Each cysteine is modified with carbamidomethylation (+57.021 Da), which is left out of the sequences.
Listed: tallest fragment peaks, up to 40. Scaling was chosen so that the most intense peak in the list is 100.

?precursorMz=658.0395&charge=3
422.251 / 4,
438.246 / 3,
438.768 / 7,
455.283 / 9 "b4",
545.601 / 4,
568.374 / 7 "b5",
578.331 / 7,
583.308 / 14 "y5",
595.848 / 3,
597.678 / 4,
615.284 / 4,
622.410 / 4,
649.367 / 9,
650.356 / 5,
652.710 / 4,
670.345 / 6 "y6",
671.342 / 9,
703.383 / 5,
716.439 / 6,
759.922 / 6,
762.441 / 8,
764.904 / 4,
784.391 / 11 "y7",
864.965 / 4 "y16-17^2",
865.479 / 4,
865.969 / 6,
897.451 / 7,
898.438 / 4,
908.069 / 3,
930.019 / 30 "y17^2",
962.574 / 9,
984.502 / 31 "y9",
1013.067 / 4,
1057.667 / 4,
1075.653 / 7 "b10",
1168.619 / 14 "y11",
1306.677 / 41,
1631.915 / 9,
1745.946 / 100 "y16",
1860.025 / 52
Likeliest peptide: ILDLLVHAISINSAYTTK (prob. 0.99)
Elemental formula: C90H150N22O27
Calculated monoisotopic mass: 1971.1041 Da
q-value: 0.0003
Species: Mus musculus

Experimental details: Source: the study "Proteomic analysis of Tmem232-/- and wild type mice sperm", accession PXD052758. The sample originates from Mus musculus. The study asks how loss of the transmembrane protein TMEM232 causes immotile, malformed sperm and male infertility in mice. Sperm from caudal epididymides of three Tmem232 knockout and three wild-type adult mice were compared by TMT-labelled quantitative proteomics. Recorded for this sample: material: sperm from caudal epididymis; time: 8 weeks old; multiplexed genotypes: Tmem232 knockout and wild type. Digestion of the proteins employed trypsin. The spectra were recorded on timsTOF Pro. Peaks come from MaxQuant's processed lists, in which most multiply charged fragments are given as 1+.